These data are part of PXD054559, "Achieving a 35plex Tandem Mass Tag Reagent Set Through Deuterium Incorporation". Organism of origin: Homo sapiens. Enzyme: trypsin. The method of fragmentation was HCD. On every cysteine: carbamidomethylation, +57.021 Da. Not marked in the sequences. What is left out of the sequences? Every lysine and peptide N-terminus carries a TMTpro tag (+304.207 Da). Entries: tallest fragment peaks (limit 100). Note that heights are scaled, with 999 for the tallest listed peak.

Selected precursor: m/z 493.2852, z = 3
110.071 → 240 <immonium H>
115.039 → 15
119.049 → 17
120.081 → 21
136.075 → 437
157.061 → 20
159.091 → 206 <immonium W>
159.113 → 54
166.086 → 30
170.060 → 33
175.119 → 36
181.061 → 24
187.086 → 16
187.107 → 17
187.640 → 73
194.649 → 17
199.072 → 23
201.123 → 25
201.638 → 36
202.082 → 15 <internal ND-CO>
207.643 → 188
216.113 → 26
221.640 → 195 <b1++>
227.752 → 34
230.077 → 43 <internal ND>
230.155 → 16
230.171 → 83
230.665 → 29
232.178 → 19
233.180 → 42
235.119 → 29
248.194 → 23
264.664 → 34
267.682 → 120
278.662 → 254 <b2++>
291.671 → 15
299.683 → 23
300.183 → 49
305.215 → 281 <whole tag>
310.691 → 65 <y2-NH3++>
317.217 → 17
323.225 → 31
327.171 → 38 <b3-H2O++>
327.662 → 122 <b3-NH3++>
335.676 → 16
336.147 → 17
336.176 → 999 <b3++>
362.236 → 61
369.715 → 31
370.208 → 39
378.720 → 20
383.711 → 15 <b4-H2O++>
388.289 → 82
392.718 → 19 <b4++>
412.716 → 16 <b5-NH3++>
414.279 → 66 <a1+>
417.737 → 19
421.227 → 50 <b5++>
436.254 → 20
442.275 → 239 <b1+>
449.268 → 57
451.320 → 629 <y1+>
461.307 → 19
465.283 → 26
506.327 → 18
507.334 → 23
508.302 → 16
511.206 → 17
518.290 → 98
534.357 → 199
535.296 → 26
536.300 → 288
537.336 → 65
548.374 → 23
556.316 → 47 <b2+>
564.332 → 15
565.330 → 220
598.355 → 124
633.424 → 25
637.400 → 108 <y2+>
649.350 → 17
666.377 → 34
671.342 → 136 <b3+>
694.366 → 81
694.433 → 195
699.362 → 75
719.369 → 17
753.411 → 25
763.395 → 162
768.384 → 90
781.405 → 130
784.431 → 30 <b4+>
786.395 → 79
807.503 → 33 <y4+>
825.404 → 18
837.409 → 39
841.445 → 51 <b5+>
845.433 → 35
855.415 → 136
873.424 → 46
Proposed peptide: HNDLGWK, 0.95
Modifications: only the fixed ones; Chemical formula: C55[13C]14H106N14[15N]4O17; Calculated mass: 1476.8334 Da; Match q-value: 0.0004; Protein's organism: Homo sapiens